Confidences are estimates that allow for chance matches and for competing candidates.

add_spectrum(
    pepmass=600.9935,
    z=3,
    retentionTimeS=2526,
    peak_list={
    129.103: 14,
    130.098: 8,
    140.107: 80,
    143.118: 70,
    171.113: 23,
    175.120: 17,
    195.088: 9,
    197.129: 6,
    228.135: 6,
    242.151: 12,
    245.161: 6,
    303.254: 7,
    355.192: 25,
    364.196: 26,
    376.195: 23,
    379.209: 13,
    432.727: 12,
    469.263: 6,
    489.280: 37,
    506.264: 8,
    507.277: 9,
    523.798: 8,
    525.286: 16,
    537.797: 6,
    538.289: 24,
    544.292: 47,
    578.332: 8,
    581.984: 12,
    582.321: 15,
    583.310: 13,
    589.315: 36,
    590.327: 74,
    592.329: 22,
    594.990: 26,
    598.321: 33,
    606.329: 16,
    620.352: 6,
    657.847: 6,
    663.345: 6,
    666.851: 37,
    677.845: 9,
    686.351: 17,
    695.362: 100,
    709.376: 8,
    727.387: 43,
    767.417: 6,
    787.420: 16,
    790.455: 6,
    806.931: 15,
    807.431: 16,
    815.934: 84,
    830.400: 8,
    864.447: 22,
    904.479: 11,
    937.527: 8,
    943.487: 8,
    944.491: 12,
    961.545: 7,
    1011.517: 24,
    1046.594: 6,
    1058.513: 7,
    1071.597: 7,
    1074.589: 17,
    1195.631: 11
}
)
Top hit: GLGK(+56.03)GHK(+56.03)FHHTIGGSR
Reliability: fairly confident, 90%
Also possible: none found
Modifications: propionylation on K4 and propionylation on K7
Elemental formula: C80H125N27O21
Calculated mass: 1799.9543 Da
Mass error: +2.4 ppm
Intensity explained: 76%
Cleavages seen: 13 of 15
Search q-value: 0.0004
From protein: Large ribosomal subunit protein eL15 (RPL15, P61313)
Protein's organism: Homo sapiens
Observed mass: 1799.959 Da
Stretches of unproven order: G13-S15
Fragment matches: 175.12 [y1], 376.20 [y4], 489.28 [y5], 590.33 [y6], 727.39 [y7], 364.20 [y7²⁺], 864.45 [y8], 432.73 [y8²⁺], 1011.52 [y9], 506.26 [y9²⁺], 1195.63 [y10], 598.32 [y10²⁺], 666.85 [y11²⁺], 695.36 [y12²⁺], 787.42 [y13²⁺], 525.29 [y13³⁺], 815.93 [y14²⁺], 544.29 [y14³⁺], 581.98 [y15³⁺], 171.11 [b2], 228.14 [b3], 790.46 [b7], 937.53 [b8], 469.26 [b8²⁺], 1074.59 [b9], 537.80 [b9²⁺], 709.38 [y7-H2O], 355.19 [y7-H2O²⁺], 657.85 [y11-H2O²⁺], 686.35 [y12-H2O²⁺], 806.93 [y14-H2O²⁺], 589.32 [b6-NH3], 143.12 [a2], 1046.59 [a9], 594.99 [precursor-H2O³⁺], 195.09 [int GH], 242.15 [int GK(+56.03)], 379.21 [int K(+56.03)GH], 582.32 [y15³⁺+i], 807.43 [y14-H2O²⁺+i]

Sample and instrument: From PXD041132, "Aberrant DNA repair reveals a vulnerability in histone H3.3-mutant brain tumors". The origin of the sample is Homo sapiens. Experimental condition: strain: U2OS; material: cells (histone gel bands from total extract). Digestion was done with trypsin. Spectra from Q Exactive HF, fragmentation method HCD.